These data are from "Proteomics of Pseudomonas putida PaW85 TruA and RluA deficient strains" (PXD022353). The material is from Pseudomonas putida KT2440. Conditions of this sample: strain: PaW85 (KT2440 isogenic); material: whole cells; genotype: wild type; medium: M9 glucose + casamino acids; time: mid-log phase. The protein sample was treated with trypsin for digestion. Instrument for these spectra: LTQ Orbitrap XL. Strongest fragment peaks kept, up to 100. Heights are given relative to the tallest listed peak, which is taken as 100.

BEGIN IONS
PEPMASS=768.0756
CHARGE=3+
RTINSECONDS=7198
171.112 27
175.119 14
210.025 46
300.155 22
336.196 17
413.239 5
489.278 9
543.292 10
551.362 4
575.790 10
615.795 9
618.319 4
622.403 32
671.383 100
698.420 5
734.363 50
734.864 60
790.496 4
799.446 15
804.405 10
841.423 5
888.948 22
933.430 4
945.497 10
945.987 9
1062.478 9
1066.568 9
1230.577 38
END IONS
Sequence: VAELIGEHLQENGLQPGDVKR - highly likely, 90%
Precursor error: -1.2 ppm
Matched intensity: 43%
Backbone bonds with an ion: 7 of 20
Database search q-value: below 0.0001
Protein: Beta-ketodecanoyl-(Acyl-carrier-protein) synthase (PP_4545, Q88EC1)
Protein positions: 291-311
Species: Pseudomonas putida
Order taken from the database: V1-A2, G6-L14, P16-K20
Explained peaks: 671.383 y6; 171.112 b2; 888.948 y16++; 300.155 b3; 336.196 y6++; 799.446 y7; 175.119 y1; 945.497 y17++; 1066.568 y19++; 413.239 b4